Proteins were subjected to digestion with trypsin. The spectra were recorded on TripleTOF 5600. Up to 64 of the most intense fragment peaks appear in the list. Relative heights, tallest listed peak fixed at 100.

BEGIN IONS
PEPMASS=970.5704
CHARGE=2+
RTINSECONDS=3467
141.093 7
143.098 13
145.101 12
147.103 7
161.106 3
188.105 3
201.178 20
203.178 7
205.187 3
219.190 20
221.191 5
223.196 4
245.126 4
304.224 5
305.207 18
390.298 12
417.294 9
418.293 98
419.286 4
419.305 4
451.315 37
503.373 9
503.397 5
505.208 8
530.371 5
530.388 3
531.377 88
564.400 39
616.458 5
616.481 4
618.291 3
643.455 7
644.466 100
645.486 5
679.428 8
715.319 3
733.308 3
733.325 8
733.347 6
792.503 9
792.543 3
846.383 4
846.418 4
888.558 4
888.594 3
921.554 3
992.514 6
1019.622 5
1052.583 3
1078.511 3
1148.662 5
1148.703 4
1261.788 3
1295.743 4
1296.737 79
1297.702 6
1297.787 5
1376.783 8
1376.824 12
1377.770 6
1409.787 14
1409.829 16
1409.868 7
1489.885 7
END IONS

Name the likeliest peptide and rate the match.
(+304.21)-LILPFMELDIK(+304.21)
Match confidence: 99%
Next best: none found

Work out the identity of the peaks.
245.126 -> int(PF); 390.298 -> a1; 418.293 -> b1; 451.315 -> y1; 505.208 -> int(PFME); 531.377 -> b2; 564.400 -> y2; 616.481 -> a3; 618.291 -> int(PFMEL); 644.466 -> b3; 679.428 -> y3; 792.503 -> y4; 888.594 -> b5; 921.554 -> y5; 1019.622 -> b6; 1052.583 -> y6; 1148.662 -> b7; 1296.737 -> y8; 1376.783 -> b9; 1409.787 -> y9; 1489.885 -> b10